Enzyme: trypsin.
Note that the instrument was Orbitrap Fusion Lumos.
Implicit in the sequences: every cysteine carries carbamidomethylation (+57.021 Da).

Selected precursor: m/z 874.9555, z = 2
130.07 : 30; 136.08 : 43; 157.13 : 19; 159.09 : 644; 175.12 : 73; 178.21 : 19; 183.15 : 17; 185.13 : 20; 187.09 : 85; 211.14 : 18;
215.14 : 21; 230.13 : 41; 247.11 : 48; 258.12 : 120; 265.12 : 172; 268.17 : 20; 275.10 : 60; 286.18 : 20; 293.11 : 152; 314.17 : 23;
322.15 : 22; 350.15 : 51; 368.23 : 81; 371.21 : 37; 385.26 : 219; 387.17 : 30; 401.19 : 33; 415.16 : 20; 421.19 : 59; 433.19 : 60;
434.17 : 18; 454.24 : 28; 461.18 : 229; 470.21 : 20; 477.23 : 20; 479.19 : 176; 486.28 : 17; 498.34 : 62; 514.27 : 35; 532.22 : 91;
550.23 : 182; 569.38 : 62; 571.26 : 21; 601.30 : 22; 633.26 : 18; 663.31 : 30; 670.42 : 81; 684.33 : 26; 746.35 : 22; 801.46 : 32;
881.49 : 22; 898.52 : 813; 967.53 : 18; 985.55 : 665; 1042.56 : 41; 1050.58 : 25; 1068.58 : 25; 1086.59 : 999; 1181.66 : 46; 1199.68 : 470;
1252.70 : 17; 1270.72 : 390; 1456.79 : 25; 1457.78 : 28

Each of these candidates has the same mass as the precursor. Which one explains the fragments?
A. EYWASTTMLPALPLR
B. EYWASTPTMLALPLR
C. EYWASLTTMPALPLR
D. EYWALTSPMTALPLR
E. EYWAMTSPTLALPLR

Candidate D: EYWALTSPMTALPLR. Per candidate, the matched b and y ions number 10 for A, 10 for B, 11 for C, 16 for D and 10 for E.

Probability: 99%
Interpreted peaks: imm(Y) = 136.08 | internal AL-CO = 157.13 | imm(W) = 159.09 | y1+ = 175.12 | internal LP-CO = 183.15 | internal AL = 185.13 | internal LP = 211.14 | internal LT = 215.14 | internal WA-CO = 230.13 | internal WA = 258.12 | a2+ = 265.12 | internal ALT-H2O = 268.17 | b2-H2O+ = 275.10 | internal ALT = 286.18 | b2+ = 293.11 | internal YW-CO = 322.15 | internal YW = 350.15 | y3-NH3+ = 368.23 | internal WAL = 371.21 | y3+ = 385.26 | internal PMTA = 401.19 | internal YWA = 421.19 | b3-H2O+ = 461.18 | b3+ = 479.19 | y4+ = 498.34 | internal PMTAL = 514.27 | b4-H2O+ = 532.22 | b4+ = 550.23 | y5+ = 569.38 | b5+ = 663.31 | y6+ = 670.42 | b6-H2O+ = 746.35 | y7+ = 801.46 | y8-NH3+ = 881.49 | y8+ = 898.52 | y9-H2O+ = 967.53 | y9+ = 985.55 | y10-H2O+ = 1068.58 | y10+ = 1086.59 | y11-H2O+ = 1181.66 | y11+ = 1199.68 | y12-H2O+ = 1252.70 | y12+ = 1270.72 | y13+ = 1456.79